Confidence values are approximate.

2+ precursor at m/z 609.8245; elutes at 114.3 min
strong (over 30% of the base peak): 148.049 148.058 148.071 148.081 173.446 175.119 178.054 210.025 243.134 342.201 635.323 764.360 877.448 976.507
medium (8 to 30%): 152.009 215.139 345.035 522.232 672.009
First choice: IEVIEIMTDR
Probability: 0.99
Lower-ranked matches: none found
Chemical formula: C52H91N13O18S; Precursor mass error: +1.5 ppm; Bonds covered: 6 of 9; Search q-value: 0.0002; Observed mass: 1217.634 Da; Residues the ladder does not order: I1-E2, M7-D9
Labelled peaks:
- 175.119: y1
- 522.232: y4
- 635.323: y5
- 764.360: y6
- 877.448: y7
- 976.507: y8
- 243.134: b2
- 342.201: b3
- 215.139: a2

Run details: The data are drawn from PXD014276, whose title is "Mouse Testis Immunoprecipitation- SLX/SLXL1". Taxonomy: Mus musculus. The sample: material: testis lysate; treatment: SLX/SLXL1 antibody immunoprecipitation. The protease used was trypsin. Acquired with HCD fragmentation.